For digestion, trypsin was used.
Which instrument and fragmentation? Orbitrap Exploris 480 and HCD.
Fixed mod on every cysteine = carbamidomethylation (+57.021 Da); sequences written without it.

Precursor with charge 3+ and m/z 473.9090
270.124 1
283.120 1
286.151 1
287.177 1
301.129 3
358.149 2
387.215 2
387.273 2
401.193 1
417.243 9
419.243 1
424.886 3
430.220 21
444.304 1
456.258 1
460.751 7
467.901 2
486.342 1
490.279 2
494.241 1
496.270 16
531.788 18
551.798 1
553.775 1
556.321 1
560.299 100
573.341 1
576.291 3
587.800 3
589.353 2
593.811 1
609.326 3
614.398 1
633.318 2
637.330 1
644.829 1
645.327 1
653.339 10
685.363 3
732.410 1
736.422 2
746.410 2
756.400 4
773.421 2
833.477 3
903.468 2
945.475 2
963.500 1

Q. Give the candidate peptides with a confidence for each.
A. GGWGAAFAEELRR (confident)

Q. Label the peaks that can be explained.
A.
- y3 +LRR, 444.304
- y4 +E, 573.341
- y4(2+), 287.177
- y6 +AE, 773.421
- y6(2+), 387.215
- y7(2+) +F, 460.751
- y8(2+) +A, 496.270
- y9(2+) +A, 531.788
- y10(2+) +G, 560.299
- y11(2+) +W, 653.339
- b3 +GGW, 301.129
- b4 +G, 358.149
- y4-NH3, 556.321
- y5-NH3, 685.363
- y6-NH3, 756.400
- y7-NH3, 903.468
- y11-NH3(2+), 644.829
- b3-H2O, 283.120
- p-H2O(3+), 467.901
- y11-NH3(2+) 13C, 645.327

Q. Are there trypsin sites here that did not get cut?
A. Yes, 1; the enzyme did not cut after R12.

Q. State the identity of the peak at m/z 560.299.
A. It is y10(2+) at m/z 560.299: the last 10 residues (GAAFAEELRR), charge 2+.

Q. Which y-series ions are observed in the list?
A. y3, y4, y6, y7, y8, y9, y10 and y11.

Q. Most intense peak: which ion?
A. For m/z 560.299, the assignment is y10(2+): the last 10 residues (GAAFAEELRR), charge 2+.